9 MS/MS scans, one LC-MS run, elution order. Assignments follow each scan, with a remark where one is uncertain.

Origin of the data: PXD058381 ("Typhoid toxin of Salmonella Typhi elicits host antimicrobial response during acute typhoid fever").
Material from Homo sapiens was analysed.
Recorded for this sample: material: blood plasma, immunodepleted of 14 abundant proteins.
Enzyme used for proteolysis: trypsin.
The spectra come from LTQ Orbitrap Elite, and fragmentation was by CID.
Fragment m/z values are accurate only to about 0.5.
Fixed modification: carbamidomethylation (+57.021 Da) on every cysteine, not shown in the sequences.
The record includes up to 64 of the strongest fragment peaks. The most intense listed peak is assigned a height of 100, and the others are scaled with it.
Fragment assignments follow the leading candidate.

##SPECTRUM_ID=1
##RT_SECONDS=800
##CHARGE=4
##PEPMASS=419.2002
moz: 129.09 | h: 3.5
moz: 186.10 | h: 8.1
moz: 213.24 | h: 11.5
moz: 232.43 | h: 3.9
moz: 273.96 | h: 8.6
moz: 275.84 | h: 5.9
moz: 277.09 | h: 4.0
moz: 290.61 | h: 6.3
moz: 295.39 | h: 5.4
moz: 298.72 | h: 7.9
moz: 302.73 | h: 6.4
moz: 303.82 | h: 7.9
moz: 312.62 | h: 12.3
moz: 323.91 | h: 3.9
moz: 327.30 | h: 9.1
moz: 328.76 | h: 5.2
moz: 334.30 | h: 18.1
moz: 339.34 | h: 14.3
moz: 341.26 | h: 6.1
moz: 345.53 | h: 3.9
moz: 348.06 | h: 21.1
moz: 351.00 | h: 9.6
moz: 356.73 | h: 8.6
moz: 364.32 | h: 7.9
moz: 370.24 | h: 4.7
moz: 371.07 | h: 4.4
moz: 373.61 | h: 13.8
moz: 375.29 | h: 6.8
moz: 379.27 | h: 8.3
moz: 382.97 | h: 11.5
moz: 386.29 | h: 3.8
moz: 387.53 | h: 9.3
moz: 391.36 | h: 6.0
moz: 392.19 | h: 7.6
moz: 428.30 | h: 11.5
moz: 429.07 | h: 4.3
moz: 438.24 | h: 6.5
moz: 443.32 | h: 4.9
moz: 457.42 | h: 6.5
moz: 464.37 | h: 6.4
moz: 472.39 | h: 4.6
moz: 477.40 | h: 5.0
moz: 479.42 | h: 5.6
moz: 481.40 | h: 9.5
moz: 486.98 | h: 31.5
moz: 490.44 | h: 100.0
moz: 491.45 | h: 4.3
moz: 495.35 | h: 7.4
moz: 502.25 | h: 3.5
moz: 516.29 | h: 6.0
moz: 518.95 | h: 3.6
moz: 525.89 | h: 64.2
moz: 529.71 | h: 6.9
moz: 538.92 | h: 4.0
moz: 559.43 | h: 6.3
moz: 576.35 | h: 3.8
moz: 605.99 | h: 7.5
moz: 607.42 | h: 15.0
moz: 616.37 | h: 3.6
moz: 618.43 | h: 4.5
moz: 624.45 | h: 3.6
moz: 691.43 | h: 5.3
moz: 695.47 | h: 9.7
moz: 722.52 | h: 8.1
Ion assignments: 479.42 (y4), 607.42 (y5), 722.52 (y6), 273.96 (y7^3+), 490.44 (y8^2+), 327.30 (y8^3+), 525.89 (y9^2+), 351.00 (y9^3+), 605.99 (y10^2+), 486.98 (y12^3+), 464.37 (b4), 624.45 (b5), 695.47 (b6), 428.30 (b7^2+)
Match: SKFTCACPDQFKGK
Assignment confidence: 99%
Other possibilities: n/a
Monoisotopic mass: 1672.7701 Da
Matched intensity: 45%

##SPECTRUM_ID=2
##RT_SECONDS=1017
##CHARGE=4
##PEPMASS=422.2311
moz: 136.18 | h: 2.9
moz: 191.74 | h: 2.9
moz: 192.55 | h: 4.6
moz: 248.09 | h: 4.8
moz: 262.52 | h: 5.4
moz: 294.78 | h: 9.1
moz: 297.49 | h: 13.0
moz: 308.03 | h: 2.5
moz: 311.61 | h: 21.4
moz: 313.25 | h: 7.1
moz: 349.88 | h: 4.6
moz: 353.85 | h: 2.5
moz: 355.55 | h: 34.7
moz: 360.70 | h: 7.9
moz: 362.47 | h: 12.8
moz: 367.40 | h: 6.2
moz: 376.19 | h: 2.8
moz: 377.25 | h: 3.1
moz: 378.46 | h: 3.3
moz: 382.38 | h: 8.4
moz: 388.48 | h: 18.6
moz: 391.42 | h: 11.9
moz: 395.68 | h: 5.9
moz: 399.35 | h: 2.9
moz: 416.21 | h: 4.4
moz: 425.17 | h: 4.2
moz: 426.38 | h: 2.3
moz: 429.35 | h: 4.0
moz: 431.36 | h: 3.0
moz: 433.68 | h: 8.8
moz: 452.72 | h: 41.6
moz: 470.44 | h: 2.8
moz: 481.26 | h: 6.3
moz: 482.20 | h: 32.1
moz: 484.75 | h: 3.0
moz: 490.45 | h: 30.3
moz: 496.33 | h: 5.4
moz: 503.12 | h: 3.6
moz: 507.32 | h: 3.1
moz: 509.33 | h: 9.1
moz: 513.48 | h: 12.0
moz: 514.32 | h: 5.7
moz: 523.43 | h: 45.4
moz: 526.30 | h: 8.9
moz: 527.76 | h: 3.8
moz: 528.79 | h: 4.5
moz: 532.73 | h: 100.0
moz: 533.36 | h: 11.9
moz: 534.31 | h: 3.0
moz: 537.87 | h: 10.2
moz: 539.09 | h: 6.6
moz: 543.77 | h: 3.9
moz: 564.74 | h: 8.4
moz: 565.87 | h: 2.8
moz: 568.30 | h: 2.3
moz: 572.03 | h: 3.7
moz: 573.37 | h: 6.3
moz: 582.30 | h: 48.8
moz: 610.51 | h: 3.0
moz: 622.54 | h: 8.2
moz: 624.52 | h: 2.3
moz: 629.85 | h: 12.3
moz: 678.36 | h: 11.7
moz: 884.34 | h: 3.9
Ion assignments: 431.36 (y3), 482.20 (y7^2+), 532.73 (y8^2+), 355.55 (y8^3+), 582.30 (y9^2+), 313.25 (b3), 523.43 (b5), 622.54 (b6), 311.61 (b6^2+), 362.47 (b7^2+), 629.85 (y10-H2O^2+), 678.36 (y11-H2O^2+), 382.38 (a4)
Match: AKIPLVTNEECQKR
Assignment confidence: 99%
Other possibilities: n/a
Monoisotopic mass: 1684.8930 Da
Matched intensity: 50%

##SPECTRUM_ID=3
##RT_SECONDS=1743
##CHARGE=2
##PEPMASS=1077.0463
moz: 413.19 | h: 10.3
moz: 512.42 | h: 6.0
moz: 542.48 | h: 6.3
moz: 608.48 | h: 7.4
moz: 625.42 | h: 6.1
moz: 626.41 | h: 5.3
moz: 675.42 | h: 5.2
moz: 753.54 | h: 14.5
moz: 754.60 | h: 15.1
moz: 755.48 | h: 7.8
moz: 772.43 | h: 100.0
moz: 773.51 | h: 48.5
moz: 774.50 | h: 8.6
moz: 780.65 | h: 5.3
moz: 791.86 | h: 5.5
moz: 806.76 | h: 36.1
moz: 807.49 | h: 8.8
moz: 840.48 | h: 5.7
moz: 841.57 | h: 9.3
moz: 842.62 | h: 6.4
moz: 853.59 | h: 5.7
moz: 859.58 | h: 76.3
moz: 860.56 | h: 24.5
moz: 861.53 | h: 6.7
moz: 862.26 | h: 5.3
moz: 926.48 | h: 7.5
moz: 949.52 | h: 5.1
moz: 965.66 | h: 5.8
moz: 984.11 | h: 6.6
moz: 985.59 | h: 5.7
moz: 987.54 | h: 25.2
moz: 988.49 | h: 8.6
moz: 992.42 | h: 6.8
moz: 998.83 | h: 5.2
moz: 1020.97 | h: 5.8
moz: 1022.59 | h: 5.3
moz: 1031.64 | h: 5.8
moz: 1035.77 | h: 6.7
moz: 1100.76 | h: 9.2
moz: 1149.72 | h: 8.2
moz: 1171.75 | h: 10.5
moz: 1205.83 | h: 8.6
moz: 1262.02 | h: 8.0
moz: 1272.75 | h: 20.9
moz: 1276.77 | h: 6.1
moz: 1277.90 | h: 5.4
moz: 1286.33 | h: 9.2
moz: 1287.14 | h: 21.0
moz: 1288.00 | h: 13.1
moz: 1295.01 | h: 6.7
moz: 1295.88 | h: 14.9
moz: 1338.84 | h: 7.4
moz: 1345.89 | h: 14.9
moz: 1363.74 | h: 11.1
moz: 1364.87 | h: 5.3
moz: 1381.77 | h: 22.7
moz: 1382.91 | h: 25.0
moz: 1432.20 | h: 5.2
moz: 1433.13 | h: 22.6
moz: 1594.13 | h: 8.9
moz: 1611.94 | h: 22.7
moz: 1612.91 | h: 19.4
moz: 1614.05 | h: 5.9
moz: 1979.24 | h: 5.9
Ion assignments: 675.42 (y6), 772.43 (y7), 859.58 (y8), 987.54 (y9), 1100.76 (y10), 1171.75 (y11), 1272.75 (y12), 1611.94 (y16), 806.76 (y16^2+), 413.19 (b4), 542.48 (b5), 753.54 (b8), 1381.77 (b14), 1979.24 (b20), 841.57 (y8-H2O), 1382.91 (y13-H2O), 965.66 (b10-NH3), 1149.72 (b12-NH3), 1276.77 (b13-H2O), 1363.74 (b14-H2O), 853.59 (a9), 773.51 (y7 M+1), 842.62 (y8-H2O M+1), 860.56 (y8 M+1), 988.49 (y9 M+1), 1277.90 (b13-H2O M+1), 1612.91 (y16 M+1)
Match: LGNQEPGGQTALKSPPGVCSR
Assignment confidence: 99%
Other possibilities: n/a
Monoisotopic mass: 2152.0695 Da
Matched intensity: 64%

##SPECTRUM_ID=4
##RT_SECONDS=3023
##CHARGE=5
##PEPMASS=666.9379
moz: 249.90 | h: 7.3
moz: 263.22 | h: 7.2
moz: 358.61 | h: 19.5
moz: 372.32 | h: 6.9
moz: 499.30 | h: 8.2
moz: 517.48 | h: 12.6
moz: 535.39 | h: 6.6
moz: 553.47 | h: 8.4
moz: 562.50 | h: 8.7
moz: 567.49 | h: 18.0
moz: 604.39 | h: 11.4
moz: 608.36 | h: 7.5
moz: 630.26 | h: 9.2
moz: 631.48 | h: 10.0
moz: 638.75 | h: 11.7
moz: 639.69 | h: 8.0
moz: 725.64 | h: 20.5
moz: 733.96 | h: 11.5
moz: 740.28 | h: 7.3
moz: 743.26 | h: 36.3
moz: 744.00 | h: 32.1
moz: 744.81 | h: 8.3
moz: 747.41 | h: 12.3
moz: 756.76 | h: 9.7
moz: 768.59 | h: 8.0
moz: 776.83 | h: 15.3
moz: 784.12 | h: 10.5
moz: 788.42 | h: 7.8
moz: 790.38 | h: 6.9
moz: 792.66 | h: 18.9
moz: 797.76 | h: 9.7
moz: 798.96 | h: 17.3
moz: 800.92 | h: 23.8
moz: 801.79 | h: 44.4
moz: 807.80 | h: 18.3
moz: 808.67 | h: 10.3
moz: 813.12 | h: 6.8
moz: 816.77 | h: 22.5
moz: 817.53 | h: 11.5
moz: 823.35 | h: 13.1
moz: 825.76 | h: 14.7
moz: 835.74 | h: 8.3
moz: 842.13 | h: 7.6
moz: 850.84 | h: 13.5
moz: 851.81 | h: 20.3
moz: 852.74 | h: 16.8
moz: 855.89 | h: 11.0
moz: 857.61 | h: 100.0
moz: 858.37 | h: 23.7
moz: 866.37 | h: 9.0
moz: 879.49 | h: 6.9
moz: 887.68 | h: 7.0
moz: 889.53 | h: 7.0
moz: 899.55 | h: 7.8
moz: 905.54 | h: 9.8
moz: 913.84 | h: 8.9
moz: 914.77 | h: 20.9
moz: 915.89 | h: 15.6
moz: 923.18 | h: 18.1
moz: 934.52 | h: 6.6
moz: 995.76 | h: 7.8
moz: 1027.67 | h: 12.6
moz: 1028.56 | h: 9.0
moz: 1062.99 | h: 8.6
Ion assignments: 553.47 (y4), 1027.67 (y8), 744.00 (y12^2+), 850.84 (y14^2+), 517.48 (b4), 743.26 (b13^2+), 816.77 (b14^2+), 866.37 (b15^2+), 923.18 (b16^2+), 372.32 (y3-H2O), 535.39 (y4-H2O), 499.30 (b4-H2O), 995.76 (b17-H2O^2+), 1028.56 (y8 M+1)
Match: EVKCPFPSRPDNGFVNYPAKPTLYYKDK
Assignment confidence: 90%
Other possibilities: n/a
Monoisotopic mass: 3329.6543 Da
Matched intensity: 22%

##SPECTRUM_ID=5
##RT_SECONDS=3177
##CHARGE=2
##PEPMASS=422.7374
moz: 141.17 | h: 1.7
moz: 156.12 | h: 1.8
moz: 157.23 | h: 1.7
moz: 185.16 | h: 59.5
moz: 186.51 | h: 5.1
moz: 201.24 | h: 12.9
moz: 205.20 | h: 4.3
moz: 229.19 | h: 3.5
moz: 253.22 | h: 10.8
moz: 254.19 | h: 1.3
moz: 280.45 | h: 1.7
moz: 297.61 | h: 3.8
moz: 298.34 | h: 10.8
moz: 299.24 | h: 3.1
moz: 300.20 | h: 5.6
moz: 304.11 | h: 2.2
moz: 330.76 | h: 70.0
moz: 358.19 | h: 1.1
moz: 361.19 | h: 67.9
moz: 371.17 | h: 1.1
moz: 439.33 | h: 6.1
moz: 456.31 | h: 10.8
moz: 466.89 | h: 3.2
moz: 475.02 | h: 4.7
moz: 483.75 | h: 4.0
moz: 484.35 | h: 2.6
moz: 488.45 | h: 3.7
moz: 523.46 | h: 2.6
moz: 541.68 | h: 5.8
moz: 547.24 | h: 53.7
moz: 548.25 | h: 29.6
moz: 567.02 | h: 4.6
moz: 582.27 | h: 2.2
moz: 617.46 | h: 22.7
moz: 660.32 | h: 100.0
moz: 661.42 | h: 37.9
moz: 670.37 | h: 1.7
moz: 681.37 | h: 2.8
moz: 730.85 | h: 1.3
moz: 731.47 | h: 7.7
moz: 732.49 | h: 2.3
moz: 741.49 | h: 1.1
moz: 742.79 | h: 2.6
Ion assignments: 361.19 (y3), 547.24 (y4), 660.32 (y5), 330.76 (y5^2+), 731.47 (y6), 185.16 (b2), 298.34 (b3), 484.35 (b4), 670.37 (b6), 456.31 (a4), 661.42 (y5 M+1), 732.49 (y6 M+1)
Match: LALWEGR
Assignment confidence: 85%
Other possibilities: n/a
Monoisotopic mass: 843.4603 Da
Matched intensity: 73%

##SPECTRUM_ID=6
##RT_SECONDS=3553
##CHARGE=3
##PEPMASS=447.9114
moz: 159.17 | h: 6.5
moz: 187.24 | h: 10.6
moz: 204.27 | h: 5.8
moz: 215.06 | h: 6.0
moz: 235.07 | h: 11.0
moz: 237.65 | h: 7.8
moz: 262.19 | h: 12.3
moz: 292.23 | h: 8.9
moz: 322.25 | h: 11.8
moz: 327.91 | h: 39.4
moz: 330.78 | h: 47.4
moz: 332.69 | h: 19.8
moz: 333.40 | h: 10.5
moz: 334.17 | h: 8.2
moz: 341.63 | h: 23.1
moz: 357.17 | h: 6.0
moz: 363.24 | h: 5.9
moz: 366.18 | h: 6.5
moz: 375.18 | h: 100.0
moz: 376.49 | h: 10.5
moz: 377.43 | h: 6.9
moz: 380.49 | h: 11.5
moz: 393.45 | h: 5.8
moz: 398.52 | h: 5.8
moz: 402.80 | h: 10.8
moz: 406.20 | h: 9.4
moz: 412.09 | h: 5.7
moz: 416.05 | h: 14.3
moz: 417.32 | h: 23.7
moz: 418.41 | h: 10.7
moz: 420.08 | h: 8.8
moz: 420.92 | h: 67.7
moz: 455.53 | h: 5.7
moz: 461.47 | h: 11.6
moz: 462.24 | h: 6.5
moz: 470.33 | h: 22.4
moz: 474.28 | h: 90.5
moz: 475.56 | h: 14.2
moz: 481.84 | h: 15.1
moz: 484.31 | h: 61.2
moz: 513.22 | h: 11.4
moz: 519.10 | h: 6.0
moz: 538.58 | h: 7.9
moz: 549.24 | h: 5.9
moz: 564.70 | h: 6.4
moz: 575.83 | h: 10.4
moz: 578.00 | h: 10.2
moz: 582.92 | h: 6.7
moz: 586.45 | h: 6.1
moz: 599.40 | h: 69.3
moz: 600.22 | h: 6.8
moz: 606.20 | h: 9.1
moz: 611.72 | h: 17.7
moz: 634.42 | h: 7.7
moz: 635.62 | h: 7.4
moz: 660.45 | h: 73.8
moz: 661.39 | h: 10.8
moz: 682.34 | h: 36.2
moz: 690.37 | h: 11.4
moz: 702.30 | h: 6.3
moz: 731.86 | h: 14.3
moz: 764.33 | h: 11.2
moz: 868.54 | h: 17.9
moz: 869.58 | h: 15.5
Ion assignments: none made
Match: no confident match

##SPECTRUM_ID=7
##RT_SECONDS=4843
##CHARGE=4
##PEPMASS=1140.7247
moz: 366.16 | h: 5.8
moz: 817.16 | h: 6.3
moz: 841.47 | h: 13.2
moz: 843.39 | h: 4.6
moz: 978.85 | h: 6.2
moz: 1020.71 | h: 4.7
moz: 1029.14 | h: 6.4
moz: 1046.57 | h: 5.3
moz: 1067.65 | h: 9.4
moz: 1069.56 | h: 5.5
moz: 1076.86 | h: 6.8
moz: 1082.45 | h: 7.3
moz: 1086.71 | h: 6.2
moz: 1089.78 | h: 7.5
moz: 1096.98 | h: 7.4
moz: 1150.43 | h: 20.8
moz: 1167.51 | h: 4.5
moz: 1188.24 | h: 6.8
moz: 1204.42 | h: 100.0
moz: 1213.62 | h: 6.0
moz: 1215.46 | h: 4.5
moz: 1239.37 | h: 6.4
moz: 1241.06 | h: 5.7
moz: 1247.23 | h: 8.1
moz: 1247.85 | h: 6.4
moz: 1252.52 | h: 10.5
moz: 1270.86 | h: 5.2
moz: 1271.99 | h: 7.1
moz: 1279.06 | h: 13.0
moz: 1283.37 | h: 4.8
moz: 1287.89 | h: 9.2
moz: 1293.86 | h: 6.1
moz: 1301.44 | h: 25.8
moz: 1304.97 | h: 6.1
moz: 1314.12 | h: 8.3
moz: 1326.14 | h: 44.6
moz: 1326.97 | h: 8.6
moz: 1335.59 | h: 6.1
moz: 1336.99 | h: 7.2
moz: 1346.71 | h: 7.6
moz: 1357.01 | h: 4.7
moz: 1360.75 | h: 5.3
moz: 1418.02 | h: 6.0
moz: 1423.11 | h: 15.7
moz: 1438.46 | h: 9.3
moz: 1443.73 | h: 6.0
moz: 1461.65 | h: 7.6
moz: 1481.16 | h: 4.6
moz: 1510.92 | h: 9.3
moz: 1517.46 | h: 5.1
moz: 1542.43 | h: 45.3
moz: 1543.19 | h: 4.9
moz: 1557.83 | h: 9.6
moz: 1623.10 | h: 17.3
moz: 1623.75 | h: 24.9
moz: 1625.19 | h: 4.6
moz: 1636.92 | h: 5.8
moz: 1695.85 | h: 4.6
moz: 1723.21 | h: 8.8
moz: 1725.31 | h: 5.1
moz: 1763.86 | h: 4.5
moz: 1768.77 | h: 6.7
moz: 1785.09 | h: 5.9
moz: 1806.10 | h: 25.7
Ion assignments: none made
Match: unknown

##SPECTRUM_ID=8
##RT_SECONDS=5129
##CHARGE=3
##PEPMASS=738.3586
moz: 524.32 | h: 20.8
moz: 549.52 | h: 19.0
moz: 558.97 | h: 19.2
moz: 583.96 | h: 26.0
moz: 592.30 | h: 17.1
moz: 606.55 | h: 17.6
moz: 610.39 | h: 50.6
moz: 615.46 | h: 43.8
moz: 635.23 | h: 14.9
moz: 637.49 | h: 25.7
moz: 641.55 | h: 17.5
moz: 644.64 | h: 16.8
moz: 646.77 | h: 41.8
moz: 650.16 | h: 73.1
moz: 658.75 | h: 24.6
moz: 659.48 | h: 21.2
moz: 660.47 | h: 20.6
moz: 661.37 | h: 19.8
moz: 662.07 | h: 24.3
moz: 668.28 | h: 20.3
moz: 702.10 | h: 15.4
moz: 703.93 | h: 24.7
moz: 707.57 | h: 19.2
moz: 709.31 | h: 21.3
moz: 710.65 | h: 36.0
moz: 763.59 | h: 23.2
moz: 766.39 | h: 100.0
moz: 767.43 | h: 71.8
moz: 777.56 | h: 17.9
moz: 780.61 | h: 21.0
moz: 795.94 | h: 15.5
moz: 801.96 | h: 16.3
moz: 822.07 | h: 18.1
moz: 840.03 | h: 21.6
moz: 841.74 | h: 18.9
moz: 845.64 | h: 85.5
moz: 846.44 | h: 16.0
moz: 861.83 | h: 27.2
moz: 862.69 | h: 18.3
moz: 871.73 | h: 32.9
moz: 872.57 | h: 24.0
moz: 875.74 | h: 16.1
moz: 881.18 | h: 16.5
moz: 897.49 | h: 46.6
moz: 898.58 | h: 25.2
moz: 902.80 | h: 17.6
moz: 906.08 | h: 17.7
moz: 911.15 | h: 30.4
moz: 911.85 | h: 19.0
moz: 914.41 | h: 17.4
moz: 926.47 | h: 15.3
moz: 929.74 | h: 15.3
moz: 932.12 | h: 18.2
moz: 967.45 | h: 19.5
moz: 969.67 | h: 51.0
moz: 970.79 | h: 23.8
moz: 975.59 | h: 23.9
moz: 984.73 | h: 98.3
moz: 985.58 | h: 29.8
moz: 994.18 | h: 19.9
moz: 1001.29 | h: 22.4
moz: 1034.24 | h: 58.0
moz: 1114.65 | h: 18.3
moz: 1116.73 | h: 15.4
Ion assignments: 524.32 (y4), 709.31 (y6), 766.39 (y7), 897.49 (y8), 549.52 (y10^2+), 558.97 (b10^2+), 615.46 (b11^2+), 845.64 (b16^2+), 911.15 (b17^2+), 1034.24 (b19^2+), 650.16 (b12-H2O^2+), 984.73 (b18^2+ or y9), 898.58 (y8 M+1)
Match: TLNQSSDELQLSMGNAMFVK
Assignment confidence: 90%
Other possibilities: n/a
Monoisotopic mass: 2212.0504 Da
Matched intensity: 35%

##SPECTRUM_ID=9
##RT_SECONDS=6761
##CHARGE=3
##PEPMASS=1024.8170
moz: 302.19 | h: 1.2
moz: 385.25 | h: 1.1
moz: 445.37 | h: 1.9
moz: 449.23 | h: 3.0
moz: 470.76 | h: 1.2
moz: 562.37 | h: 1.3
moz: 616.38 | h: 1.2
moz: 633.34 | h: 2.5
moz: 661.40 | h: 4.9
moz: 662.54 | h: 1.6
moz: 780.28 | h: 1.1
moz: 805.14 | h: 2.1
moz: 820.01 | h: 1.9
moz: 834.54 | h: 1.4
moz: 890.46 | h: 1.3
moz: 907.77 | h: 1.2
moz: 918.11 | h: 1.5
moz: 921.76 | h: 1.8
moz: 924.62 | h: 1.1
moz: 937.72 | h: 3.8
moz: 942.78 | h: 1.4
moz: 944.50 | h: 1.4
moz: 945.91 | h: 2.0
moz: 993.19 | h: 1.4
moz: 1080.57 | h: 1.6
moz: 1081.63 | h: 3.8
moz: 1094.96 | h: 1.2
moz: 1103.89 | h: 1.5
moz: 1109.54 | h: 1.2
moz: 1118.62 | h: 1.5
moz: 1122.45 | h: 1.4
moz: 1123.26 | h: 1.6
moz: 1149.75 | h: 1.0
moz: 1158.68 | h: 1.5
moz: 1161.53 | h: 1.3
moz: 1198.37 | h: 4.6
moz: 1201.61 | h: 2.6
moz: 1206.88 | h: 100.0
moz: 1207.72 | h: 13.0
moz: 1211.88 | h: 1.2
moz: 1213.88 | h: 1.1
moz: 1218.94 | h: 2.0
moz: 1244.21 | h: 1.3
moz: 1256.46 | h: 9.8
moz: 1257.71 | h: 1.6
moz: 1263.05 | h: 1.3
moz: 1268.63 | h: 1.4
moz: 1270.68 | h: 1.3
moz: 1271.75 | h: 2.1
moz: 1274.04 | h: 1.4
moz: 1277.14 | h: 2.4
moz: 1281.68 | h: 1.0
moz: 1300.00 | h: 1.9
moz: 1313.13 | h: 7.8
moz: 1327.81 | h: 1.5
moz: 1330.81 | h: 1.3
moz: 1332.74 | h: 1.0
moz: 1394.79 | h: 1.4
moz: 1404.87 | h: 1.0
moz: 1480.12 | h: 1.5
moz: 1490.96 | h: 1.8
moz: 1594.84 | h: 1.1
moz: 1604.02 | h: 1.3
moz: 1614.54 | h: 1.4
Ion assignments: 1206.88 (y20^2+), 805.14 (y20^3+), 1256.46 (y21^2+), 1313.13 (y22^2+), 449.23 (b3), 661.40 (b5), 1198.37 (y20-NH3^2+), 1201.61 (b10-H2O), 633.34 (a5), 662.54 (b5 M+1)
Match: M[+15.9949]DWLVPATCEPIQSVFFFSGDKYYR
Assignment confidence: 60%
Other possibilities: n/a